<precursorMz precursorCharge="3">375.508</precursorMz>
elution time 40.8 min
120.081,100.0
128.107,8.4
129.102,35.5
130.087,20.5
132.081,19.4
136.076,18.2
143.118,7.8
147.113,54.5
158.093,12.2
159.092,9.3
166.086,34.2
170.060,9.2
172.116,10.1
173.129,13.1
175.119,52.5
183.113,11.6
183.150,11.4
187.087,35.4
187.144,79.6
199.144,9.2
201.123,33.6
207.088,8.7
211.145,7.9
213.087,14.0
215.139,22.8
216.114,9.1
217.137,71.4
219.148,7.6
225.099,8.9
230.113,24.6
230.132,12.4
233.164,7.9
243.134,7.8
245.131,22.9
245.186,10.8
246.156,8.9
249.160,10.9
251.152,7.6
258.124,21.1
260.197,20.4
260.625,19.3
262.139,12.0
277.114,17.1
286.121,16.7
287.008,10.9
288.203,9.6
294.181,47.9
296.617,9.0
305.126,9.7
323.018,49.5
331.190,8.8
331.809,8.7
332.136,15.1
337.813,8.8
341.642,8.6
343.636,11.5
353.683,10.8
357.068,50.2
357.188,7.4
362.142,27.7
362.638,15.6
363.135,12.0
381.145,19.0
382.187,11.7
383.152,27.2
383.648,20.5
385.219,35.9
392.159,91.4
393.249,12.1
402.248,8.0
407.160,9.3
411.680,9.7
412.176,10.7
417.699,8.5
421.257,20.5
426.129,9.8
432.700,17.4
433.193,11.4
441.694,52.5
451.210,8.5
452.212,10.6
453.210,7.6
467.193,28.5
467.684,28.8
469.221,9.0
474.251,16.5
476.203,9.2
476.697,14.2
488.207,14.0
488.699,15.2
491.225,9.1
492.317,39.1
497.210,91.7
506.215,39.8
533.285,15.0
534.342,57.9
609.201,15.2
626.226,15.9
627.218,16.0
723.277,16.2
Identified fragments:
175.119  y1
288.203  y2
402.248  y3
533.285  y4
343.636  y5++
392.159  y6++
441.694  y7++
506.215  y8++
337.813  y8+++
243.134  b2
158.093  y1-NH3
385.219  y3-NH3
383.152  y6-H2O++
383.648  y6-NH3++
497.210  y8-H2O++
215.139  a2
609.201  internal-PD[Cation:Ca]MNI
Candidate: LEVPDMNIR, carrying a calcium ion in place of two protons (+37.947 Da) at an undetermined site
Assignment confidence: 90%
From protein: Neuroblast differentiation-associated protein AHNAK (AHNAK, Q09666); Residues: 2482-2490

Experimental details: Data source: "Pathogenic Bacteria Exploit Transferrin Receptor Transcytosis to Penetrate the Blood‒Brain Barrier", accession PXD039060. The sample was obtained from Homo sapiens. Sample conditions: strain: HBMEC (human brain microvascular endothelial cells). Digestion protease: trypsin. Peptides were fragmented with HCD and the spectra were recorded on Q Exactive HF.